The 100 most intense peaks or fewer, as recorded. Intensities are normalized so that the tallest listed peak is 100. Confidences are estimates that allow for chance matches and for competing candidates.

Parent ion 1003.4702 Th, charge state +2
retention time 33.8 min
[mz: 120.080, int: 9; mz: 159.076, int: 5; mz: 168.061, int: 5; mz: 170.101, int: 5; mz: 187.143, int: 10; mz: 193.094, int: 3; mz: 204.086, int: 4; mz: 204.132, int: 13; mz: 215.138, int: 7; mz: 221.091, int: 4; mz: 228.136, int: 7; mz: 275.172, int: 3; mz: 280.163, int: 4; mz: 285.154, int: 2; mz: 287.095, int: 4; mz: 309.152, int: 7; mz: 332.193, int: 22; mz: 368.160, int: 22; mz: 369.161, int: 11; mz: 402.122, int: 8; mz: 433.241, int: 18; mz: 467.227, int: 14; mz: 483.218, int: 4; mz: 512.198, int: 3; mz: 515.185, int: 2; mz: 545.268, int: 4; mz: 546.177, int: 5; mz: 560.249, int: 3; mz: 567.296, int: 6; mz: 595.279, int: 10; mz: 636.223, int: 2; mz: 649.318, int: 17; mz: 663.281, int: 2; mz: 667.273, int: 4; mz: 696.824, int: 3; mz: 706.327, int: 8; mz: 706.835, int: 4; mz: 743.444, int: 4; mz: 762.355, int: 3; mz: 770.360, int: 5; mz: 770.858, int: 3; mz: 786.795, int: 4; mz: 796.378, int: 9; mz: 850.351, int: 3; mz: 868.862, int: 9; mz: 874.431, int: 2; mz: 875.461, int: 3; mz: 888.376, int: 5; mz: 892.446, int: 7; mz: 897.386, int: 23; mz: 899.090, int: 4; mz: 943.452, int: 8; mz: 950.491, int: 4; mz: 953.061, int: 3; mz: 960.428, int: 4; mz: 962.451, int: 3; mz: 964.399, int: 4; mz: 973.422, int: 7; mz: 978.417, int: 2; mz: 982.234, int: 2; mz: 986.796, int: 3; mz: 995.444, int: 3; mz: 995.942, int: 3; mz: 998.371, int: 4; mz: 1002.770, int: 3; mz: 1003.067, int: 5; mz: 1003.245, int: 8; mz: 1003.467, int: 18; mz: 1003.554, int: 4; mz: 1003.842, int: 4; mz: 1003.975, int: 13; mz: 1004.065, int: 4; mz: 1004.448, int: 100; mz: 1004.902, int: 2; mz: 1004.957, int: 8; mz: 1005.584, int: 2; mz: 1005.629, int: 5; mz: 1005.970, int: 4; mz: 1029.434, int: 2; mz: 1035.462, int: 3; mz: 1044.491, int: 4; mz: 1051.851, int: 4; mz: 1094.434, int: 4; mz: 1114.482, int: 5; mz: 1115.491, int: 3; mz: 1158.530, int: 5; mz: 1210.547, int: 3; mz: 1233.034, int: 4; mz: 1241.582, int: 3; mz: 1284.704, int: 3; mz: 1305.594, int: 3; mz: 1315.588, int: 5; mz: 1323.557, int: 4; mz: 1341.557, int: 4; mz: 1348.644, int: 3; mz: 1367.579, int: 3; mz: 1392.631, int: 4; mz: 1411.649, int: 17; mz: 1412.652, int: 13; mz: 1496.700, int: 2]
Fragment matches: 120.080 = imm(F), 193.094 = a2, 221.091 = b2, 368.160 = b3, 369.161 = b3 iso1, 467.227 = b4, 667.273 = y5, 706.327 = y12++, 706.835 = y12++ iso1, 770.360 = y13++, 770.858 = y13++ iso1, 892.446 = b8, 1003.467 = precursor++, 1003.975 = precursor++ iso1, 1114.482 = y9, 1115.491 = y9 iso1, 1411.649 = y12, 1412.652 = y12 iso1
Peptide matches:
1) GYFVQPTVFSNVTDEM(ox)R, probability 0.90
PTMs: oxidation on M16; Formula: C89H132N22O29S; Precursor mass error: +0.4 ppm; Intensity explained: 24%; Cleavages seen: 6 of 16; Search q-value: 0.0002; Taxon: Homo sapiens; Precursor neutral mass: 2004.926 Da; Order not shown by the fragments: G1-Y2, P6-V8, F9-V12, T13-R17

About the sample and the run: The specimen is from Homo sapiens. The sample: strain: HepaRG; material: differentiated HepaRG cells; genotype: vector control. Peptides were produced with trypsin as the protease. Run on 6550 iFunnel Q-TOF LC/MS.